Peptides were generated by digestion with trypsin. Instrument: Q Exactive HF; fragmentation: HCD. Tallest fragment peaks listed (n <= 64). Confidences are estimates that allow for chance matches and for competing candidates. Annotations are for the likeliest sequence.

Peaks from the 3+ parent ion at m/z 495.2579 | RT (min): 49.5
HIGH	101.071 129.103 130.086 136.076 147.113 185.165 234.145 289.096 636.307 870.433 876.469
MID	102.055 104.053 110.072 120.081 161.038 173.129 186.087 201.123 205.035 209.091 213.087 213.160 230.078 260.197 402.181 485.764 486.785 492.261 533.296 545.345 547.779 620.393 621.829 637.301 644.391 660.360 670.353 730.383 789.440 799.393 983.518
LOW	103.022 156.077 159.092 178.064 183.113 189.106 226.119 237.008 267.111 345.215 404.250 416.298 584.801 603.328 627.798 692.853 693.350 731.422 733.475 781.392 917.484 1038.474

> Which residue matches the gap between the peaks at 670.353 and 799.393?
Measured gap 129.040 versus residue mass 129.043: a match to glutamate (E).

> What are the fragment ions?
y1 at 147.113, y2 at 234.145, y4 at 404.250, y5 at 533.296, y6 at 670.353, y7 at 799.393, y8 at 870.433, y9 at 983.518, y9++ at 492.261, y11++ at 584.801, y12++ at 636.307, y13++ at 692.853, b2 at 213.160, y1-H2O at 129.103, y1-NH3 at 130.086, y7-H2O at 781.392, y10-NH3++ at 547.779, y12-NH3++ at 627.798, a2 at 185.165, internal CG at 161.038, internal IS-CO at 173.129, internal IS-H2O at 183.113, internal GQ at 186.087, internal IS at 201.123, internal EH at 267.111, internal CGQ at 289.096, internal LCGQ at 402.181, Q immonium at 101.071, E immonium at 102.055, H immonium at 110.072, y13++ isotope at 693.350

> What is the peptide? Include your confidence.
{"VLCGQLAEHEGISK": "almost certain, 99%"}

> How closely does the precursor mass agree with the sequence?
Theoretical m/z 495.2573; mass error +1.2 ppm.

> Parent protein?
Regulator of microtubule dynamics protein 3 (Rmdn3, Q3UJU9), residues 328 to 341.

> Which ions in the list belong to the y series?
y1, y2, y4, y5, y6, y7, y8, y9, y11, y12 and y13.